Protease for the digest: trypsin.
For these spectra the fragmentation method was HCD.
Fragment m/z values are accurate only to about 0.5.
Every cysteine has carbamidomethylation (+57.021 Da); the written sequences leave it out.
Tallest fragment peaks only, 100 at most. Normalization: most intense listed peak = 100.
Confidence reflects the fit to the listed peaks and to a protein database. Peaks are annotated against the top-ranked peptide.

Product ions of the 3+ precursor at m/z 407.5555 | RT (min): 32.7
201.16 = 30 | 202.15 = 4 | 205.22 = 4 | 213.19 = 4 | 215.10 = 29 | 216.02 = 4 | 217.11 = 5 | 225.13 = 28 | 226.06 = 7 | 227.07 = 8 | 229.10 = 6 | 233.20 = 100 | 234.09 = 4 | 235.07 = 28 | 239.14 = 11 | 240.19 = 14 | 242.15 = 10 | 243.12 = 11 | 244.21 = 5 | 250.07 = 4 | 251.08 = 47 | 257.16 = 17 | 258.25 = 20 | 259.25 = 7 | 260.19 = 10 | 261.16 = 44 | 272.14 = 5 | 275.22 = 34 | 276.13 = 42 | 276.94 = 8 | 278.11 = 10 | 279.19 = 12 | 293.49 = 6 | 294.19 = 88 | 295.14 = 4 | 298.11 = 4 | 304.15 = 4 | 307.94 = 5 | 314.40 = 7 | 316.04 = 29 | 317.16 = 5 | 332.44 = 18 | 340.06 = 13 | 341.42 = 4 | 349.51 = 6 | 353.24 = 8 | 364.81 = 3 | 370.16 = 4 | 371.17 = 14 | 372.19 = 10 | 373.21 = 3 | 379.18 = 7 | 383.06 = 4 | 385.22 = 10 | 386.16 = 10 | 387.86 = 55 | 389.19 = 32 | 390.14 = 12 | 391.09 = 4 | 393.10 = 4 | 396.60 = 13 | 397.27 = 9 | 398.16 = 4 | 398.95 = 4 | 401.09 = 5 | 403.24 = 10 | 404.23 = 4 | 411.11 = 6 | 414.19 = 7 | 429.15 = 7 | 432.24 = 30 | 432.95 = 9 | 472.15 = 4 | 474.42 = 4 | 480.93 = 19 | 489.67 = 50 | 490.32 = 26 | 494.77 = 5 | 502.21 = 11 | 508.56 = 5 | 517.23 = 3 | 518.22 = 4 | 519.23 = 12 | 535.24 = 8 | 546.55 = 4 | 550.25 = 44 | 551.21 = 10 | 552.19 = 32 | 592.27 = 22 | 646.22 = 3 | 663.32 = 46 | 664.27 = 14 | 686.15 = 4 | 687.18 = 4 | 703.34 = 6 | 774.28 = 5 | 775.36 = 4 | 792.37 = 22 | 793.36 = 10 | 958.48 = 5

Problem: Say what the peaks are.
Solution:
- a2 or b4 2+, 215.10
- b2-H2O, 225.13
- b2, 243.12
- y2-H2O, 257.16
- y2, 275.22
- y5 2+, 332.44
- b3-H2O, 340.06
- y3-H2O, 385.22
- y3-NH3, 386.16
- y6 2+, 396.60
- y3, 403.24
- b4-H2O, 411.11
- b4, 429.15
- y7 2+, 432.24
- y8 2+, 489.67
- y4, 550.25
- y4 isotope, 551.21
- y5, 663.32
- y5 isotope, 664.27
- y6, 792.37
- y6 isotope, 793.36

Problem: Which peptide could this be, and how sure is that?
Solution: ELDAELFQKK
P(correct): 99%

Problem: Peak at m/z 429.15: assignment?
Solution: The peak at m/z 429.15 is b4: the first 4 residues (ELDA), charge 1+.

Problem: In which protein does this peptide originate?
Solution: Transcriptional regulatory protein MalR (malR, O05251), residues 135 to 144.

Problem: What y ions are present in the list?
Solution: y2, y3, y4, y5, y6, y7 and y8.